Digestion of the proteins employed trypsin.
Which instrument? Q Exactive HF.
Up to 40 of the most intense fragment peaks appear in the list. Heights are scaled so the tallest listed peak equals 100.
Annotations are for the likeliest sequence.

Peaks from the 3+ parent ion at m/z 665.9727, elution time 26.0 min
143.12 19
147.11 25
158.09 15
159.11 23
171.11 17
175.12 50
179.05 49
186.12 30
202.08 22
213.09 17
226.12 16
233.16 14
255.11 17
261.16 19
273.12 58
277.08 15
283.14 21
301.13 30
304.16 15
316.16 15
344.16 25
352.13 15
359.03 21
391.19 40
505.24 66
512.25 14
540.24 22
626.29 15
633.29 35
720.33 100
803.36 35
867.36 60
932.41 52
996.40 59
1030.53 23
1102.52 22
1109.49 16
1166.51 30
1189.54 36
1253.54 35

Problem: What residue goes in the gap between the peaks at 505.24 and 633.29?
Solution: A gap of 128.05 fits glutamine (Q), residue mass 128.06.

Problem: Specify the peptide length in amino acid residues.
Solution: 20 residues long.

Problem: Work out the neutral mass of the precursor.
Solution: The neutral mass is 1994.896 Da, from (m/z − 1.00728) × 3.

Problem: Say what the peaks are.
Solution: y_6+ at 720.33, y_4+ at 505.24, y_7+ at 867.36, y_8+ at 996.40, b_3+ at 273.12, y_8-CH4SO+ at 932.41, y_1+ at 175.12, y_3+ at 391.19, y_11-CH4SO+ at 1189.54, y_11+ at 1253.54, y_7-CH4SO+ at 803.36, y_5+ at 633.29, y_10+ at 1166.51, b_4+ at 344.16, internal-SN at 202.08, b_7-NH3+ at 540.24, y_10-CH4SO+ at 1102.52, internal-GL-CO at 143.12, internal-GL at 171.11, b_3-H2O+ at 255.11, y_9+ at 1109.49, y_1-NH3+ at 158.09, internal-EM[+15.9949] at 277.08, y_2+ at 304.16, a_4+ at 316.16, b_8-H2O+ at 626.29

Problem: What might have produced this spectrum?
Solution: ASNAGGVSVSGLEM[+15.9949]SQNSER (confidence 99%)

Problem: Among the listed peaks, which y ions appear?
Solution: y1, y2, y3, y4, y5, y6, y7, y8, y9, y10 and y11.

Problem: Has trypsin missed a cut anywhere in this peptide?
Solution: No, none.

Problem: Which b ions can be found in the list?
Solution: b3 and b4.